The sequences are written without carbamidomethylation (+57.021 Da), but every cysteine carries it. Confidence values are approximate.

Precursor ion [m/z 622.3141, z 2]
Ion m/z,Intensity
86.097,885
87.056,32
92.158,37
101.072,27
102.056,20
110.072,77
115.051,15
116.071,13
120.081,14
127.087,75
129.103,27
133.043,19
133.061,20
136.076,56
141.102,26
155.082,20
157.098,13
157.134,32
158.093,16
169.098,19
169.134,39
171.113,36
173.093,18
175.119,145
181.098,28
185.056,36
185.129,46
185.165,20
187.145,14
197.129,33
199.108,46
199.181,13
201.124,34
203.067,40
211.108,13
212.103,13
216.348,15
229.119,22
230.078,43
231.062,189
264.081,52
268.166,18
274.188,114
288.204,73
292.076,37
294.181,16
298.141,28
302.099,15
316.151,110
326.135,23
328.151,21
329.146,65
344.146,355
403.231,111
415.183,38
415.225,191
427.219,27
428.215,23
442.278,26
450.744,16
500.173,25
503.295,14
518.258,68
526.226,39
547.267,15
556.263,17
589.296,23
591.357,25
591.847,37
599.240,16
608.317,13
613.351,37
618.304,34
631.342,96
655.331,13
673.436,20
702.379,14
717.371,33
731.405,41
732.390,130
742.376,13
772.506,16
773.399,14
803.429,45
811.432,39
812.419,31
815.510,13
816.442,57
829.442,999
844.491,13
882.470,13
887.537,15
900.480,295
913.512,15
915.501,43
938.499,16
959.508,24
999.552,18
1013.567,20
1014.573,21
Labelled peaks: 175.119 is y1, 274.188 is y2, 403.231 is y3, 518.258 is y4, 631.342 is y5, 732.390 is y6, 829.442 is y7, 415.225 is y7 2+, 900.480 is y8, 450.744 is y8 2+, 1013.567 is y9, 231.062 is b2, 344.146 is b3, 415.183 is b4, 158.093 is y1-NH3, 811.432 is y7-H2O, 812.419 is y7-NH3, 882.470 is y8-H2O, 326.135 is b3-H2O, 203.067 is a2, 316.151 is a3, 141.102 is AP-CO internal, 157.134 is IA-CO internal, 169.098 is AP internal, 171.113 is PT-CO internal, 181.098 is PT-H2O internal, 185.129 is IA internal, 199.108 is PT internal, 201.124 is DI-CO internal, 229.119 is DI internal, 427.219 is PTID internal, 556.263 is PTIDE internal, 655.331 is PTIDEV internal, 86.097 is imm(L/I), 102.056 is imm(E), 1014.573 is y9 isotope
Best match: DDIAPTIDEVR (almost certain)
Modifications: none; Chemical formula: C52H86N14O21; Calculated monoisotopic mass: 1242.6092 Da; Backbone bonds with an ion: 9 of 10; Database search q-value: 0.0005; Protein match: S-adenosyl-L-methionine-binding protein (HNP94_001362, A0A2L1C968); Location: 36-46; Stretches of unproven order: none

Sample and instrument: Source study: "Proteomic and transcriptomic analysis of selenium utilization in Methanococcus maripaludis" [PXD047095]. Derived from Methanococcus maripaludis. The study asks which genes and proteins of the methanogenic archaeon Methanococcus maripaludis respond to selenium supply. Five replicate cultures grown with selenite (culture 0) were serially passaged eight times in selenium-free medium (cultures 1 to 8), and the proteome and transcriptome of selenium-adequate and selenium-depleted cells were compared. Selenium sources and putative transporter mutants were further tested with a reporter strain. Sample conditions: strain: JJ (DSM 2067); genome: CP026606; material: cells; medium: McSe medium. The protease used was trypsin. Instrument used: Q Exactive. Fragmentation used: HCD.